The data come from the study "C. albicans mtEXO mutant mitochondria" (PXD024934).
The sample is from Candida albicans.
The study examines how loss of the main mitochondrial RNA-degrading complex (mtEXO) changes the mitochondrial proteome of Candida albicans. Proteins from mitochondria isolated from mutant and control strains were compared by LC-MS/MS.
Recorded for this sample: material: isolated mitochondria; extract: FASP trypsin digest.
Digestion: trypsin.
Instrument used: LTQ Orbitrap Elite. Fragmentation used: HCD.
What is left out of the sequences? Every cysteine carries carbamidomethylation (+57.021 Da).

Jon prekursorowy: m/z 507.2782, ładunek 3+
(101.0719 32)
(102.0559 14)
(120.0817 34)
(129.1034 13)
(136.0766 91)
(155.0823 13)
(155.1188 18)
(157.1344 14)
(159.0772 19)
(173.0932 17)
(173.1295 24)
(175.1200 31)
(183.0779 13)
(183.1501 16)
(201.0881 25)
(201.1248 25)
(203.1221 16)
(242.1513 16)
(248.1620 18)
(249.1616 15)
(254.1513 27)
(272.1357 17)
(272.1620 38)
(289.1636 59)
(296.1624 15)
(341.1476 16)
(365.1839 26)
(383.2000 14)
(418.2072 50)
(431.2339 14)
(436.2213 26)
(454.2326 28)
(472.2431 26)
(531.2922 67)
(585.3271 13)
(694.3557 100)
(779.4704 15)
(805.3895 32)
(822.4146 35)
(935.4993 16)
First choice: EAISALLQYLENR, probability 99%
Modified residues: none
Elemental formula: C67H110N18O22
Calculated monoisotopic mass: 1518.8042 Da
Intensity explained: 76%
Bonds covered: 9 of 12
Protein match: Vacuolar protein 8 (VAC8, Q59MN0)
Residues the ladder does not order: E1-A2, I3-A5
Annotated peaks: 101.07 = Imm-Q, 102.06 = a1, 136.08 = Imm-Y, 159.08 = internal SA, 173.09 = a2, 173.13 = internal IS-28, 175.12 = y1, 183.08 = b2-18, 201.09 = b2, 201.12 = internal IS, 242.15 = internal LQ, 254.15 = internal AIS-18, 272.14 = y2-17, 272.16 = internal AIS, 289.16 = y2, 296.16 = b3-18, 418.21 = y3, 454.23 = b5-18, 472.24 = b5, 531.29 = y4, 585.33 = b6, 694.36 = y5, 805.39 = y6-17, 822.41 = y6, 935.50 = y7